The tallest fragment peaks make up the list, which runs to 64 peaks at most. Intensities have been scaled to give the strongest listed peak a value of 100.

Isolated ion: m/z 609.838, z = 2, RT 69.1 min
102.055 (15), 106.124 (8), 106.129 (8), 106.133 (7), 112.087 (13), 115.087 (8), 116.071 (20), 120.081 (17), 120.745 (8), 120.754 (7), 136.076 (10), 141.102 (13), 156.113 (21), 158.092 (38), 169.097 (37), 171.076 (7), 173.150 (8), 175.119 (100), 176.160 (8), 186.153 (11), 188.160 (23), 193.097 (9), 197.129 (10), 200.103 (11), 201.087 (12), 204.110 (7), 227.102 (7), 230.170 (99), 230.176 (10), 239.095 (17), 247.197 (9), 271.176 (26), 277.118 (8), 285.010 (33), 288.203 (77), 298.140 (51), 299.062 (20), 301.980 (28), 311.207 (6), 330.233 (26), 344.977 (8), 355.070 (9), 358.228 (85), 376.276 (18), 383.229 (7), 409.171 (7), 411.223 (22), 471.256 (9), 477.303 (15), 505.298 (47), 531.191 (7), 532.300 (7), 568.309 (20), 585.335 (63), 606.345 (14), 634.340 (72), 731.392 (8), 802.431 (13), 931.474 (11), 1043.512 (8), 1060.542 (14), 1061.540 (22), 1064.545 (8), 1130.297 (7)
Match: [TMT6plex]-QFEPAELR
Est. probability: 0.99
Modified residues: a TMT 6/10/11-plex tag on the N-terminus
Elemental formula: C52[13C]4H88N13[15N]O16
Calculated monoisotopic mass: 1217.6607 Da
Bond coverage: 7 of 7
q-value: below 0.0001
Protein: Supporter of activation of yellow protein (e(y)3, Q9VWF2)
Position in protein: 1546-1553
Species: Drosophila melanogaster
Order taken from the database: none
Fragment assignments:
imm E	102.055
imm R-NH3	112.087
imm F	120.081
PA-CO internal	141.102
y1-NH3	158.092
PA internal	169.097
y1	175.119
AE internal	201.087
EP internal	227.102
whole tag	230.170
y2-NH3	271.176
FE internal	277.118
y2	288.203
EPA internal	298.140
a1	330.233
b1	358.228
PAEL internal	411.223
y4-NH3	471.256
a2	477.303
b2	505.298
y5-NH3	568.309
y5	585.335
a3	606.345
b3	634.340
b4	731.392
b5	802.431
b6	931.474

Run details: The sample under study is from Drosophila melanogaster. Conditions of this sample: material: whole embryos; time: 3-5 h after egg laying (post-MZT); extract: iPOND streptavidin pull-down of EdU-labelled nascent chromatin; multiplexed conditions: EdU pulse and thymidine chase replicates. Digestion was done with trypsin. These are HCD spectra.